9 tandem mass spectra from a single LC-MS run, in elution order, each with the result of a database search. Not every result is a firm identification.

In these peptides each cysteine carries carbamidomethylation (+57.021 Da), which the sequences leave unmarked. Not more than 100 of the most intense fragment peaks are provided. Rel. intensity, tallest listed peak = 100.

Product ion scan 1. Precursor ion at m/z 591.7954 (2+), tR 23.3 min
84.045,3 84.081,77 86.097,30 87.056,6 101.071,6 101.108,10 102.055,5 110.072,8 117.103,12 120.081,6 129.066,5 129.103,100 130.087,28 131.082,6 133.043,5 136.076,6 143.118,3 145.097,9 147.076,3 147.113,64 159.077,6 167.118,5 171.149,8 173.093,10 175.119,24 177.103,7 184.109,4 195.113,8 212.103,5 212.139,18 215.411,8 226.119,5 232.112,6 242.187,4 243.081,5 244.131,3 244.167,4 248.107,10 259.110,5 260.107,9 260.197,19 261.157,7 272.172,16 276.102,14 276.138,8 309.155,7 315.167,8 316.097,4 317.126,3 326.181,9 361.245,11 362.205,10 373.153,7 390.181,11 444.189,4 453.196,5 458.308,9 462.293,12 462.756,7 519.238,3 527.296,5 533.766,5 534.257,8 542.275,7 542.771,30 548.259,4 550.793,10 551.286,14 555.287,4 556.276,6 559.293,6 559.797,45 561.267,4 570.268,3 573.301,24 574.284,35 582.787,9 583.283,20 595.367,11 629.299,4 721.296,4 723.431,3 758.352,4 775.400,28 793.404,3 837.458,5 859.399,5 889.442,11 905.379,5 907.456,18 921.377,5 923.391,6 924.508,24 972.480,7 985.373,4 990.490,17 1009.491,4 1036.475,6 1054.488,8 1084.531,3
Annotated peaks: 147.113 y1 +K; 260.197 y2 +L; 361.245 y3 +T; 462.293 y4 +T; 793.404 y6 +W[Oxidation]E; 907.456 y7 +N; 1054.488 y8 +M[Oxidation]; 276.138 b2 +KM[Oxidation]; 390.181 b3 +N; 721.296 b5 +W[Oxidation]E; 923.391 b7 +TT; 1036.475 b8 +L; 129.103 y1-H2O; 130.087 y1-NH3; 242.187 y2-H2O; 775.400 y6-H2O; 889.442 y7-H2O; 990.490 y8-CH4SO; 519.238 y8-NH3(2+); 212.139 b2-CH4SO; 259.110 b2-NH3; 326.181 b3-CH4SO; 373.153 b3-NH3; 758.352 b6-CH4SO; 859.399 b7-CH4SO; 905.379 b7-H2O; 453.196 b7-H2O(2+); 972.480 b8-CH4SO; 101.108 a1; 559.797 parent-CH4SO(2+); 582.787 parent-H2O(2+); 583.283 parent-NH3(2+); 84.045 immonium E-H2O; 84.081 immonium K-NH3; 86.097 immonium L/I; 87.056 immonium N; 102.055 immonium E
Match: KM[Oxidation]NW[Oxidation]ETTLK
Confidence: 0.75
Competing matches: another sequence or form, probability 0.25

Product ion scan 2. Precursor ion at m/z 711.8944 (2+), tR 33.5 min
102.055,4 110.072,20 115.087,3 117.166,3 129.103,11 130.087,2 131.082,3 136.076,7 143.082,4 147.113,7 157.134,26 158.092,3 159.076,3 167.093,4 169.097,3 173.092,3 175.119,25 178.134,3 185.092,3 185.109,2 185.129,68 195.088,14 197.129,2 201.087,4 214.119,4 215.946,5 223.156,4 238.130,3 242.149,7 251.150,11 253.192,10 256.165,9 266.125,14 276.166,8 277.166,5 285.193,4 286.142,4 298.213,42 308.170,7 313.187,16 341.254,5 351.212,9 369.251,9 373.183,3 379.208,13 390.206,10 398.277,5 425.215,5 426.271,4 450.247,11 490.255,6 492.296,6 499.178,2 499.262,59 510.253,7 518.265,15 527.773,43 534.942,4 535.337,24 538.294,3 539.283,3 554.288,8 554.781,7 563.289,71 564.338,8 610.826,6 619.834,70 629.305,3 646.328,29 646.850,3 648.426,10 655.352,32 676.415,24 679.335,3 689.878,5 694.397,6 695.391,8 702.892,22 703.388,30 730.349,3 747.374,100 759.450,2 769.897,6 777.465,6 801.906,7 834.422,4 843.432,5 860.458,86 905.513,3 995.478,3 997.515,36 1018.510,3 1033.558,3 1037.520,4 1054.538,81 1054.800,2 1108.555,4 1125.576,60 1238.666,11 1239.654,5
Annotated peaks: 175.119 y1 +R; 276.166 y2 +T; 390.206 y3 +N; 518.265 y4 +Q; 646.328 y5 +Q; 747.374 y6 +T; 860.458 y7 +L; 997.515 y8 +H; 499.262 y8(2+); 1054.538 y9 +G; 527.773 y9(2+); 1125.576 y10 +A; 563.289 y10(2+); 1238.666 y11 +I; 619.834 y11(2+); 655.352 y12(2+) +A; 185.129 b2 +LA; 298.213 b3 +I; 369.251 b4 +A; 426.271 b5 +G; 676.415 b7 +HL; 777.465 b8 +T; 905.513 b9 +Q; 158.092 y1-NH3; 373.183 y3-NH3; 629.305 y5-NH3; 730.349 y6-NH3; 843.432 y7-NH3; 490.255 y8-H2O(2+); 1037.520 y9-NH3; 1108.555 y10-NH3; 554.288 y10-H2O(2+); 554.781 y10-NH3(2+); 610.826 y11-H2O(2+); 759.450 b8-H2O; 157.134 a2; 341.254 a4; 398.277 a5; 702.892 parent-H2O(2+); 167.093 GH-CO internal; 195.088 GH internal; 223.156 HL-CO internal; 242.149 IAG internal; 251.150 HL internal; 256.165 AIA internal; 266.125 AGH internal; 308.170 GHL internal; 313.187 AIAG internal; 379.208 IAGH internal; 110.072 immonium H; 703.388 parent-H2O(2+) 13C
Match: LAIAGHLTQQNTR
Confidence: 0.99

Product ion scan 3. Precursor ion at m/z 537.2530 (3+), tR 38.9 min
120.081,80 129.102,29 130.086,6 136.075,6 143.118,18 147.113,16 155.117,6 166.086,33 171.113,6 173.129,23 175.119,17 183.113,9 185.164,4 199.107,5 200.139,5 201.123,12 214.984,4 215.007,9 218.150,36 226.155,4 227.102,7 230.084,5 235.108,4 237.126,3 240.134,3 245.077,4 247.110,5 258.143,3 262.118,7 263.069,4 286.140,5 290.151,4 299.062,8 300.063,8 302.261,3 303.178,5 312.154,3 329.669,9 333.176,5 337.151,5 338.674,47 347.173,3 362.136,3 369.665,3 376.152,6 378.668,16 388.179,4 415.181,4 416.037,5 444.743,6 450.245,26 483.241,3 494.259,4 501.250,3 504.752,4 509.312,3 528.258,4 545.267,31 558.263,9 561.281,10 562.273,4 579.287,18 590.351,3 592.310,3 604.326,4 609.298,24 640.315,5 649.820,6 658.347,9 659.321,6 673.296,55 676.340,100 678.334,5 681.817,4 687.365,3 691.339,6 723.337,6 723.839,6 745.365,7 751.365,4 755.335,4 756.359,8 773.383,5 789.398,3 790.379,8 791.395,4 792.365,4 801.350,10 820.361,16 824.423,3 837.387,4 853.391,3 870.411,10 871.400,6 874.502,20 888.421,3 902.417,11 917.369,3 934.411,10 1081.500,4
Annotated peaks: 175.119 y1 +R; 303.178 y2 +Q; 450.245 y3 +F; 579.287 y4 +E; 676.340 y5 +P; 338.674 y5(2+); 790.379 y6 +N; 290.151 b2 +K[Methyl]M[Oxidation]; 347.173 b3 +G; 501.250 b5 +PG; 558.263 b6 +G; 673.296 b7 +D; 337.151 b7(2+); 820.361 b8 +F; 934.411 b9 +N; 561.281 y4-H2O; 659.321 y5-NH3; 329.669 y5-H2O(2+); 226.155 b2-CH4SO; 483.241 b5-H2O; 609.298 b7-CH4SO; 870.411 b9-CH4SO; 917.369 b9-NH3; 792.365 a8; 199.107 PE-CO internal; 227.102 PE internal; 262.118 FN internal; 120.081 immonium F
Match: K[Methyl]M[Oxidation]GPGGDFNPEFQR
Confidence: 0.85
Competing matches: another sequence or form, probability 0.15

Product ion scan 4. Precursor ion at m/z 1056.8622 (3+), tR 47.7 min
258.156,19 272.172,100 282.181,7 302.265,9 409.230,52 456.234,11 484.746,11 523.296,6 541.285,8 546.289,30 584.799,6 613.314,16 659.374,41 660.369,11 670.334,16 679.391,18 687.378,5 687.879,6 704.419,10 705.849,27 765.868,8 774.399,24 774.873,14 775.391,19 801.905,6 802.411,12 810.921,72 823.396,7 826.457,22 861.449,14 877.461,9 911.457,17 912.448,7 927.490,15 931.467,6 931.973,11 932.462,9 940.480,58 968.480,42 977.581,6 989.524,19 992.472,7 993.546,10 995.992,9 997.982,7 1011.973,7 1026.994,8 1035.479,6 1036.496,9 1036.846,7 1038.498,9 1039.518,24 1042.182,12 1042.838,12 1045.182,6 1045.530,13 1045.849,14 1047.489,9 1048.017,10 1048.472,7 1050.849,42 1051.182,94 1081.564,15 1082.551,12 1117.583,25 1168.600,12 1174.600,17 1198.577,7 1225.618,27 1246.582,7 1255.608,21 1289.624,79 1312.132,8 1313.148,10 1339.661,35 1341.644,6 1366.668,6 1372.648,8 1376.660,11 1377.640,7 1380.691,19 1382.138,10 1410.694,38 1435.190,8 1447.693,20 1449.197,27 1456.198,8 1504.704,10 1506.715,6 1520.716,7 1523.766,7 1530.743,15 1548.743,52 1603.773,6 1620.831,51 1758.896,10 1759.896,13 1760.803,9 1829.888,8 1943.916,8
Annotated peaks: -
Match: no confident match

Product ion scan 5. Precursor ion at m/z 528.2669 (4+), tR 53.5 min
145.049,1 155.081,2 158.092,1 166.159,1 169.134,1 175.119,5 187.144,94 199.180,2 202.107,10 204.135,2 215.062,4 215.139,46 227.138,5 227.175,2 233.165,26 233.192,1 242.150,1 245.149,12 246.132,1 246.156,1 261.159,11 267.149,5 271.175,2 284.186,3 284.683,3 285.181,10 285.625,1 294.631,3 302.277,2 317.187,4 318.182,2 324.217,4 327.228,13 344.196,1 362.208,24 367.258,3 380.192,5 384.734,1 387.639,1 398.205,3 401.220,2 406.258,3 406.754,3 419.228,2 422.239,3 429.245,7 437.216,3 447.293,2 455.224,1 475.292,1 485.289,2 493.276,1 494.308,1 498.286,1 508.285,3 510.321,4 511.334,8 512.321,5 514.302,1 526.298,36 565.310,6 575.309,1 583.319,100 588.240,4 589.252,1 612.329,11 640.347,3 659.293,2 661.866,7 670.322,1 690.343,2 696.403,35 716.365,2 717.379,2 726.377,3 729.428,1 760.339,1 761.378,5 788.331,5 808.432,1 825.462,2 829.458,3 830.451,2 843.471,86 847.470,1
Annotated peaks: 175.119 y1 +R; 847.470 y7; 612.329 y10(2+) +GYR; 661.866 y11(2+) +V; 726.377 y12(2+) +E; 294.631 b4(2+); 659.293 b5 +A; 788.331 b6 +E; 158.092 y1-NH3; 344.196 y3-NH3; 829.458 y7-H2O; 830.451 y7-NH3; 493.276 y8-H2O(2+); 575.309 y9-NH3(2+); 717.379 y12-H2O(2+); 455.224 b3-H2O; 285.625 b4-H2O(2+); 760.339 a6
Match: W[Oxidation]RNDAEVGYRPEFLVSR
Confidence: 0.35
Competing matches: another sequence or form, probability 0.65

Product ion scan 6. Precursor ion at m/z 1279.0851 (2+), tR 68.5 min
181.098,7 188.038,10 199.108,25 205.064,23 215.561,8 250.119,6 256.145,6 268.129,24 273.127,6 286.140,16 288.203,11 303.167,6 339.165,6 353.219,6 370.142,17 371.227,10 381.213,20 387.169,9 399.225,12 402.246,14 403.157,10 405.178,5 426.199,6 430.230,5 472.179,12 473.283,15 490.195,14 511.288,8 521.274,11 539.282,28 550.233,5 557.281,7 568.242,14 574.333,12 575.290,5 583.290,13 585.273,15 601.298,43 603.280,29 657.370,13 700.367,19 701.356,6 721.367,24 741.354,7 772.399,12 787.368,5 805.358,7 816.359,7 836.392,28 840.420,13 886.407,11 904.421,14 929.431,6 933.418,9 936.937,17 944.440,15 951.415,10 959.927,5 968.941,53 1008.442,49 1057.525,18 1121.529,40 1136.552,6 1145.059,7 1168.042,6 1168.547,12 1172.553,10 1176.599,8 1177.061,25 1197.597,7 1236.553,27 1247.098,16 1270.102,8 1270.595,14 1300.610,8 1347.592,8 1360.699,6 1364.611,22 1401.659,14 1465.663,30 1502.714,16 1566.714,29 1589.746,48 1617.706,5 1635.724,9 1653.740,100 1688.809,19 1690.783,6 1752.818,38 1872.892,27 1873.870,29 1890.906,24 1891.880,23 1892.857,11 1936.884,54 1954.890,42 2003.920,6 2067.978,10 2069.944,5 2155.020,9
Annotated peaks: 288.203 y2 +LR; 402.246 y3 +N; 473.283 y4 +A; 574.333 y5 +T; 721.367 y6 +M[Oxidation]; 836.392 y7 +D; 951.415 y8 +D; 1008.442 y9 +G; 1121.529 y10 +L; 1236.553 y11 +D; 1364.611 y12 +Q; 1465.663 y13 +T; 1566.714 y14 +T; 1653.740 y15 +S; 1752.818 y16 +V; 387.169 b4; 805.358 b7 +SLW[Dioxidation]; 904.421 b8 +V; 657.370 y6-CH4SO; 772.399 y7-CH4SO; 933.418 y8-H2O; 944.440 y9-CH4SO; 1057.525 y10-CH4SO; 1172.553 y11-CH4SO; 1300.610 y12-CH4SO; 1347.592 y12-NH3; 1401.659 y13-CH4SO; 1502.714 y14-CH4SO; 1589.746 y15-CH4SO; 1635.724 y15-H2O; 1688.809 y16-CH4SO; 886.407 b8-H2O; 268.129 PTS-H2O internal; 286.140 PTS internal; 399.225 PTSL internal; 405.178 W[Dioxidation]VS internal
Match: GMPTSLW[Dioxidation]VSTTQDLGDDM[Oxidation]TANLR
Confidence: 0.85
Competing matches: another sequence or form, probability 0.15

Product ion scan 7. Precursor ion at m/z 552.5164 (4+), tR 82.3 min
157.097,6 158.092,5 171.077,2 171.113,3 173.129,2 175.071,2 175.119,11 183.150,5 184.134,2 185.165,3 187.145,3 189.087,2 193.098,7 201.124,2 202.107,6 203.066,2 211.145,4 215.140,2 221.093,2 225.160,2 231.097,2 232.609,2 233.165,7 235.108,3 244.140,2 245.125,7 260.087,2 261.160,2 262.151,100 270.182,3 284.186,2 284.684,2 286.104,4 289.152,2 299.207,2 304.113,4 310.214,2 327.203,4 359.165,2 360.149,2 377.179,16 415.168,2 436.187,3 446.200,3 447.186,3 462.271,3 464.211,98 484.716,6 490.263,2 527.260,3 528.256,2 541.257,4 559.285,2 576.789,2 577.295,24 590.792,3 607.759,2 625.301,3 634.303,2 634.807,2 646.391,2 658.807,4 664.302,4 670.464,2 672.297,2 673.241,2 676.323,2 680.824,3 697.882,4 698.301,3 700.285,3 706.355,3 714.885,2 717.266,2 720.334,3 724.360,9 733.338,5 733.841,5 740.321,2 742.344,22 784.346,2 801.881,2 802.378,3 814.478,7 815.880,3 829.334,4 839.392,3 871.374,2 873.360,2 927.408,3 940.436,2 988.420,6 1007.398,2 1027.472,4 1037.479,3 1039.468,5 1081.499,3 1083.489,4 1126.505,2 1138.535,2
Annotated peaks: 175.119 y1 +R; 262.151 y2 +S; 377.179 y3 +D; 464.211 y4 +S; 232.609 y4(2+); 577.295 y5 +I; 289.152 y5(2+); 724.360 y6 +F; 839.392 y7 +D; 940.436 y8 +T; 1027.472 y9 +S; 157.097 b2 +GV; 270.182 b3 +I; 327.203 b4 +G; 490.263 b5 +Y; 742.344 b7 +TE[Cation:Na]; 871.374 b8 +E; 158.092 y1-NH3; 244.140 y2-H2O; 245.125 y2-NH3; 359.165 y3-H2O; 360.149 y3-NH3; 446.200 y4-H2O; 447.186 y4-NH3; 559.285 y5-H2O; 706.355 y6-H2O; 299.207 a4; 462.271 a5; 171.077 ST-H2O internal; 171.113 IG internal; 173.129 IS-CO internal; 175.071 SD-CO internal; 183.150 PL-CO internal; 189.087 ST internal; 193.098 GY-CO internal; 201.124 IS internal; 203.066 SD internal; 211.145 PL internal; 221.093 GY internal; 233.165 FI-CO internal; 261.160 FI internal; 286.104 STD-H2O internal; 304.113 STD internal; 310.214 PLV internal
Match: GVIGYTEEPLVSTDFISDSR with a sodium ion in place of a proton (+21.982 Da); the site is not settled
Confidence: 0.90

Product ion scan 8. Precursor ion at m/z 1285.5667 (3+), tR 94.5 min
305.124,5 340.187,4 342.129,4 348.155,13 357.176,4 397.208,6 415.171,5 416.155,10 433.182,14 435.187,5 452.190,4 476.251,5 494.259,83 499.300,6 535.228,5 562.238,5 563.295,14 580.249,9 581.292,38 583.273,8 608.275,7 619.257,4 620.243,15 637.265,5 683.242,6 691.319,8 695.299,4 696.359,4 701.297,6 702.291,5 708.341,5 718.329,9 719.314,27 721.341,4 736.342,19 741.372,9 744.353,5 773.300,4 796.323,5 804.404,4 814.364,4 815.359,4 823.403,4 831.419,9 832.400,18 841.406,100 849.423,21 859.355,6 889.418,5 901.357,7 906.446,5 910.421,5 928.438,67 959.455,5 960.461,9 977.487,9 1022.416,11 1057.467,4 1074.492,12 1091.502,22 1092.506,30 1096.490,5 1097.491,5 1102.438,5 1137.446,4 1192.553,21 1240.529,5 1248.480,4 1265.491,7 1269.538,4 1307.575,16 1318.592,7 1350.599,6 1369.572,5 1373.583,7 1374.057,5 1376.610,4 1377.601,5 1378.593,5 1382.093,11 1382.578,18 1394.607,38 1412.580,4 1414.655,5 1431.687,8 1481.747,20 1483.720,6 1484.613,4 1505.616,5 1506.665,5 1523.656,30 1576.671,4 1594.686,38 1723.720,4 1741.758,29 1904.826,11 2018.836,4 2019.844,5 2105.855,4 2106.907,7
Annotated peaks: 397.208 y3 +YSK; 494.259 y4 +P; 581.292 y5 +S; 744.353 y6 +Y; 841.406 y7 +P; 928.438 y8 +S; 1091.502 y9 +Y; 1192.553 y10 +T; 1307.575 y11 +D; 1394.607 y12 +S; 1523.656 y13 +E; 1594.686 y14 +A; 1741.758 y15 +F; 1904.826 y16 +Y; 1382.093 y25(2+); 433.182 b3 +QNW[Trp->Kynurenin]; 580.249 b4 +F; 637.265 b5 +G; 736.342 b6 +V; 849.423 b7 +I; 906.446 b8 +G; 977.487 b9 +A; 1092.506 b10 +D; 1318.592 b12 +PE; 1431.687 b13 +L; 476.251 y4-H2O; 823.403 y7-H2O; 910.421 y8-H2O; 1376.610 y12-H2O; 1576.671 y14-H2O; 1373.583 y25-NH3(2+); 415.171 b3-H2O; 416.155 b3-NH3; 562.238 b4-H2O; 619.257 b5-H2O; 620.243 b5-NH3; 718.329 b6-H2O; 719.314 b6-NH3; 831.419 b7-H2O; 832.400 b7-NH3; 889.418 b8-NH3; 960.461 b9-NH3; 1074.492 b10-H2O; 1414.655 b13-NH3; 708.341 a6; 305.124 NW[Trp->Kynurenin] internal; 340.187 PEL internal; 342.129 DPE internal; 348.155 FAE internal; 357.176 IGAD internal; 435.187 FAES internal; 452.190 NW[Trp->Kynurenin]F internal; 695.299 PYSPYS internal; 1377.601 y12-H2O 13C; 1378.593 y12-H2O 13C2
Match: QNW[Trp->Kynurenin]FGVIGADPELGGGM[Oxidation]SNYFAESDTYSPYSPYSK
Confidence: 0.85
Competing matches: another sequence or form, probability 0.15

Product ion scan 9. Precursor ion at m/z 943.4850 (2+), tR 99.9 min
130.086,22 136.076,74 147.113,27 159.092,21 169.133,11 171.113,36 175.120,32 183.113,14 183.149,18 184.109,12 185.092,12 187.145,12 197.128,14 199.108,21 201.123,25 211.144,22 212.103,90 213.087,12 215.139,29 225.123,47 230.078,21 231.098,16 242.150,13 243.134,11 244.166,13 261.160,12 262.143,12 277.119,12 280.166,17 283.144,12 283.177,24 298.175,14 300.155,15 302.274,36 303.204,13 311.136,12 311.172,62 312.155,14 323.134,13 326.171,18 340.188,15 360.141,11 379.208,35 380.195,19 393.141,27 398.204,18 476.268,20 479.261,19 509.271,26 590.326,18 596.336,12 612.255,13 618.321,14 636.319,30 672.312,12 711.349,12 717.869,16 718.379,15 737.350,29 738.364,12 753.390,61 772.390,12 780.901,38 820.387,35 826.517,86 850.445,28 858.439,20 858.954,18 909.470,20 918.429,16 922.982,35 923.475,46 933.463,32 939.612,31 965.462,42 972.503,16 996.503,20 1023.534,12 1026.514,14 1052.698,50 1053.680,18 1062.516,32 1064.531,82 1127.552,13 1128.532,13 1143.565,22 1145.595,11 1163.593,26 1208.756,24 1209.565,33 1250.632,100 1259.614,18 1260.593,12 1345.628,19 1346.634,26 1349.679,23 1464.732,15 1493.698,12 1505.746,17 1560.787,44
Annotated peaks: 147.113 y1 +K; 262.143 y2 +D; 476.268 y4 +TL; 737.350 y6 +TC; 965.462 y8 +DL; 1064.531 y9 +V; 1163.593 y10 +V; 1250.632 y11 +S; 1560.787 y14 +PNV; 780.901 y14(2+); 225.123 b2 +[Formyl]-VP; 326.171 b3 +T; 130.086 y1-NH3; 1145.595 y10-H2O; 772.390 y14-NH3(2+); 618.321 b6-H2O; 197.128 a2; 298.175 a3; 311.172 PNV internal; 398.204 PNVS internal; 509.271 PTPNV internal; 596.336 PNVSVV internal
Match: [Formyl]-VPTPNVSVVDLTCTLDK
Confidence: 0.80
Competing matches: another sequence or form, probability 0.20

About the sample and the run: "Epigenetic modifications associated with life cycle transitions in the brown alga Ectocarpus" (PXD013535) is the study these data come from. The sample comes from Ectocarpus siliculosus. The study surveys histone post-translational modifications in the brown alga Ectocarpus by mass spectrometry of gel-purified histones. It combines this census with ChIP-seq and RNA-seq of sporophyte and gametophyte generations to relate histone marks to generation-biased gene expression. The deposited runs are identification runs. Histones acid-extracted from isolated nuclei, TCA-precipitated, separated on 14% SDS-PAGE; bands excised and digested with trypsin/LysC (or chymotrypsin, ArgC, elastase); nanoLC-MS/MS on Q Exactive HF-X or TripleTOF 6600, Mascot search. Sample conditions: strain: Ec32; material: histones from isolated nuclei; extract: acid-extracted histones, SDS-PAGE gel band, protease digest. Protease used: trypsin. Note that the data were acquired on Q Exactive HF-X with HCD fragmentation.